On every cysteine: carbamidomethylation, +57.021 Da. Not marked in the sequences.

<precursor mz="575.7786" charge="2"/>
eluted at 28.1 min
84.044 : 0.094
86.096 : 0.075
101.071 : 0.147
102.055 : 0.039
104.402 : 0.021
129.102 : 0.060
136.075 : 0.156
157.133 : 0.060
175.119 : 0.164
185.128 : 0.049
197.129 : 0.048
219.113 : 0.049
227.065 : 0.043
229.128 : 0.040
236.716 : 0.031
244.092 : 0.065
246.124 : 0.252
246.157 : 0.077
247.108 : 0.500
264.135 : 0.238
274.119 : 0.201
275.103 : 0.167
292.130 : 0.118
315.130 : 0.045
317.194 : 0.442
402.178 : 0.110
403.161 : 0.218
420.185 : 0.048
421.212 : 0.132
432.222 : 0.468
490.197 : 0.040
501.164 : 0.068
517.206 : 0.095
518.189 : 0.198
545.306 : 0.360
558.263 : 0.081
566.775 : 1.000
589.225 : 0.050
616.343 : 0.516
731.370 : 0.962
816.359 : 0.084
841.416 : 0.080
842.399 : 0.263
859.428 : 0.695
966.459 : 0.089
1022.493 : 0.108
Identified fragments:
* 175.119 = y1
* 246.157 = y2
* 317.194 = y3
* 432.222 = y4
* 545.306 = y5
* 616.343 = y6
* 731.370 = y7
* 859.428 = y8
* 1022.493 = y9
* 292.130 = b2
* 420.185 = b3
* 229.128 = y2-NH3
* 841.416 = y8-H2O
* 842.399 = y8-NH3
* 421.212 = y8-H2O++
* 274.119 = b2-H2O
* 275.103 = b2-NH3
* 402.178 = b3-H2O
* 403.161 = b3-NH3
* 517.206 = b4-H2O
* 518.189 = b4-NH3
* 589.225 = b5-NH3
* 816.359 = b7-H2O
* 101.071 = a1
* 264.135 = a2
* 566.775 = precursor-H2O++
* 157.133 = internal AI-CO
* 185.128 = internal AI
* 244.092 = internal QD
* 315.130 = internal QDA
* 84.044 = Q-NH3 immonium
* 86.096 = L/I immonium
* 136.075 = Y immonium
Best hit: QYQDAIDAAR (confidence 99%)
Mods: none | Elemental formula: C48H75N15O18 | Calculated monoisotopic mass: 1149.5415 Da | Matched intensity: 85% | Cleavages seen: 9 of 9 | Source protein: Clathrin heavy chain (TGME49_290950, S8G8J0) | Species: Toxoplasma gondii | Neutral mass: 1149.543 Da | Stretches of unproven order: none

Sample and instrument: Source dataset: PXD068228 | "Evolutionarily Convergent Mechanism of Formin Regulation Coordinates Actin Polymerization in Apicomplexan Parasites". The sample derives from Toxoplasma gondii ME49. Protease used: trypsin. Measured on Orbitrap Eclipse.